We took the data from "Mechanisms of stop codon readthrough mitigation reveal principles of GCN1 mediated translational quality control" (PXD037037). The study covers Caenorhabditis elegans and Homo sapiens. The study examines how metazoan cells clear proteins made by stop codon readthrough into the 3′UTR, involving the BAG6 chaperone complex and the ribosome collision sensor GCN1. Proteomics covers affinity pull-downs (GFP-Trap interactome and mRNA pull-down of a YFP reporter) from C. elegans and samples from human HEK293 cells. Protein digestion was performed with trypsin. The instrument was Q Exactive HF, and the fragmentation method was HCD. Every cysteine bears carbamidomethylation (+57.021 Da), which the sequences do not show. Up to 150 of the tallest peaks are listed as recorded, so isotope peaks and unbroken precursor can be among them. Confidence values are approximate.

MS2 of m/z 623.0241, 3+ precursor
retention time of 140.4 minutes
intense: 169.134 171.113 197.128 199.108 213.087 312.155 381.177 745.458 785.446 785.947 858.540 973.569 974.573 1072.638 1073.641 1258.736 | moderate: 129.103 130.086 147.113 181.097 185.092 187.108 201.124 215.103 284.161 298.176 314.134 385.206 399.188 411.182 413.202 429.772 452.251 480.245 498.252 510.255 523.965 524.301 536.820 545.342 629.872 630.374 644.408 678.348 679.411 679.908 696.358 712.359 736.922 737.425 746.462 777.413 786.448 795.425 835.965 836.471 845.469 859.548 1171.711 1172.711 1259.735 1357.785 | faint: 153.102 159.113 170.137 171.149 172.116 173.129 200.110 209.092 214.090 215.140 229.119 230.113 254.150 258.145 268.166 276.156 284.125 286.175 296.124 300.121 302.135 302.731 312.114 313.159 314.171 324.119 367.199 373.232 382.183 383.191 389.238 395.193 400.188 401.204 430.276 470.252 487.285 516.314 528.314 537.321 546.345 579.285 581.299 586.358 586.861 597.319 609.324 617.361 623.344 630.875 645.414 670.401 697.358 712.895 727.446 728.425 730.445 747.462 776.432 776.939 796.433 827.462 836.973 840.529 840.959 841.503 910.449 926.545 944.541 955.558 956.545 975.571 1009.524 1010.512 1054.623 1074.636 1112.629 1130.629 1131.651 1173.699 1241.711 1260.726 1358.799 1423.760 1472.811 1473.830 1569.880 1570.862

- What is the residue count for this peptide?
  The peptide has 17 residues.

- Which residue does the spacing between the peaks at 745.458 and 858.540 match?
  The observed gap, 113.082, agrees with the residue mass of leucine or isoleucine (L/I), 113.084.

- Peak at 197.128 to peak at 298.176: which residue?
  A gap of 101.048 fits threonine (T), residue mass 101.048.

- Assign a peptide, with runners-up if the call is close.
  VPTPDVSVVDLTVRLEK [98%]

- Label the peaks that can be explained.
  147.11: y1
276.16: y2
389.24: y3
545.34: y4
644.41: y5
745.46: y6
373.23: y6^2
858.54: y7
429.77: y7^2
973.57: y8
487.29: y8^2
1072.64: y9
536.82: y9^2
1171.71: y10
586.36: y10^2
1258.74: y11
629.87: y11^2
1357.79: y12
679.41: y12^2
1472.81: y13
736.92: y13^2
1569.88: y14
785.45: y14^2
523.97: y14^3
835.97: y15^2
197.13: b2
298.18: b3
510.26: b5
609.32: b6
696.36: b7
795.43: b8
1009.52: b10
129.10: y1-H2O
130.09: y1-NH3
258.15: y2-H2O
528.31: y4-NH3
727.45: y6-H2O
728.43: y6-NH3
840.53: y7-H2O
841.50: y7-NH3
955.56: y8-H2O
956.55: y8-NH3
1054.62: y9-H2O
1241.71: y11-NH3
670.40: y12-H2O^2
776.43: y14-H2O^2
827.46: y15-NH3^2
678.35: b7-H2O
777.41: b8-H2O
169.13: a2
159.11: internal VS-CO
171.11: internal PT-CO
173.13: internal TV-CO
181.10: internal PT-H2O
185.09: internal PD-CO
187.11: internal VS
199.11: internal PT
201.12: internal TV
213.09: internal PD
215.10: internal DV
215.14: internal LT
229.12: internal DL
268.17: internal VSV-H2O
284.13: internal DVS-H2O
286.18: internal VSV
296.12: internal TPD-H2O
302.14: internal DVS
312.16: internal PDV
314.13: internal TPD
314.17: internal VVD
399.19: internal PDVS
401.20: internal DVSV
413.20: internal TPDV
170.14: a2 iso1
172.12: internal PT-CO iso1
200.11: internal PT iso1
214.09: internal PD iso1
313.16: internal PDV iso1
400.19: internal PDVS iso1
430.28: y7^2 iso1
524.30: y14^3 iso1
537.32: y9^2 iso1
546.35: y4 iso1
586.86: y10^2 iso1
630.37: y11^2 iso1
630.88: y11^2 iso2
645.41: y5 iso1
679.91: y12^2 iso1
697.36: b7 iso1
737.43: y13^2 iso1
746.46: y6 iso1
747.46: y6 iso2
776.94: y14-H2O^2 iso1
785.95: y14^2 iso1
786.45: y14^2 iso2
796.43: b8 iso1
836.47: y15^2 iso1
836.97: y15^2 iso2
859.55: y7 iso1
974.57: y8 iso1
975.57: y8 iso2
1073.64: y9 iso1
1074.64: y9 iso2
1172.71: y10 iso1
1259.74: y11 iso1
1358.80: y12 iso1